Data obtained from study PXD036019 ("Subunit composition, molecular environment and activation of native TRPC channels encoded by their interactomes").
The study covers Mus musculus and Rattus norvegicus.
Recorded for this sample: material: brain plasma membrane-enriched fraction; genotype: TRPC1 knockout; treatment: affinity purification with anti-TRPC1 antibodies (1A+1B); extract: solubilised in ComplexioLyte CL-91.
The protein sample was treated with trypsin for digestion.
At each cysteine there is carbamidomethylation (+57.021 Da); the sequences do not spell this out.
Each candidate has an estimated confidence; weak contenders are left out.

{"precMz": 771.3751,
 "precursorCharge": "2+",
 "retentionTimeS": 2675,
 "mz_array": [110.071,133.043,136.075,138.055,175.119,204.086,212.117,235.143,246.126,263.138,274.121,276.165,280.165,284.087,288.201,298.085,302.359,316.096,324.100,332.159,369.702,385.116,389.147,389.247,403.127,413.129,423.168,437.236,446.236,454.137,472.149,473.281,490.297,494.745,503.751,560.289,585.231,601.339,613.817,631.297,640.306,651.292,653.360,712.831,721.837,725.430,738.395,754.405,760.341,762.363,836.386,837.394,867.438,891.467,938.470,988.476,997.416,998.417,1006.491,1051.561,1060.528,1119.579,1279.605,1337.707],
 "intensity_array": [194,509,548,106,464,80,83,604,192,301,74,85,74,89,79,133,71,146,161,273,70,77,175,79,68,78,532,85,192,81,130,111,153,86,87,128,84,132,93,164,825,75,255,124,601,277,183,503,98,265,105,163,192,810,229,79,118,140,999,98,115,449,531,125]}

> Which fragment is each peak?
{"175.119": "y1", "288.201": "y2", "389.247": "y3", "490.297": "y4", "653.360": "y5", "754.405": "y6", "891.467": "y7", "446.236": "y7^2", "1006.491": "y8", "503.751": "y8^2", "1119.579": "y9", "560.289": "y9^2", "1279.605": "y10", "640.306": "y10^2", "721.837": "y11^2", "263.138": "b2", "423.168": "b3", "437.236": "y7-H2O^2", "988.476": "y8-H2O", "494.745": "y8-H2O^2", "631.297": "y10-H2O^2", "712.831": "y11-H2O^2", "235.143": "a2", "762.363": "p-H2O^2", "246.126": "internal CI-CO", "274.121": "internal CI", "324.100": "internal YC", "389.147": "internal CID", "110.071": "H immonium", "133.043": "C(cam) immonium", "136.075": "Y immonium"}

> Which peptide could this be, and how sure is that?
VYCIDHTYTTIR
Assignment confidence: secure, 99%

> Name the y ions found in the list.
y1, y2, y3, y4, y5, y6, y7, y8, y9, y10 and y11.

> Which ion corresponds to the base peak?
The annotation at m/z 1006.491 is y8, which stands for the last 8 residues (DHTYTTIR), charge 1+.

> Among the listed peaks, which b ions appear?
b2 and b3.